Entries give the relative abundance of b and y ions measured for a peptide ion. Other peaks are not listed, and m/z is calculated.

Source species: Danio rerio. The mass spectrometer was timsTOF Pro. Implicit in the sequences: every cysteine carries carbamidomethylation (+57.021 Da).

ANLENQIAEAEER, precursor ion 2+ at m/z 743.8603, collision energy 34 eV
(186.087, 17) [b2+] (299.171, 83) [b3+]
(304.162, 39) [y2+] (428.214, 35) [b4+]
(433.204, 47) [y3+] (504.241, 32) [y4+]
(542.257, 50) [b5+] (633.284, 51) [y5+]
(670.315, 45) [b6+] (704.321, 100) [y6+]
(783.400, 28) [b7+] (817.405, 62) [y7+]
(854.437, 23) [b8+] (945.464, 16) [y8+]
(983.479, 14) [b9+] (1059.506, 25) [y9+]
(1188.549, 53) [y10+] (1301.633, 12) [y11+]

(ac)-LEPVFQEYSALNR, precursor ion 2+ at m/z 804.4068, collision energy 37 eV
(289.162, 60) [y2+] (402.246, 77) [y3+]
(473.283, 100) [y4+] (560.315, 69) [y5+]
(628.334, 51) [b5+] (723.378, 52) [y6+]
(852.421, 96) [y7+] (980.480, 44) [y8+]
(1127.548, 57) [y9+] (1135.531, 43) [b9+]
(1206.568, 35) [b10+] (1226.616, 29) [y10+]
(1323.669, 31) [y11+] (1452.712, 16) [y12+]

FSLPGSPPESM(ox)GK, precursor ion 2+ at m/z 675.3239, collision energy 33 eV
(235.108, 35) [b2+] (438.202, 85) [y4+]
(445.245, 78) [b4+] (567.244, 69) [y5+]
(589.298, 17) [b6+] (664.297, 65) [y6+]
(686.351, 34) [b7+] (761.350, 97) [y7+]
(848.382, 77) [y8+] (905.403, 65) [y9+]
(1002.456, 100) [y10+] (1115.540, 46) [y11+]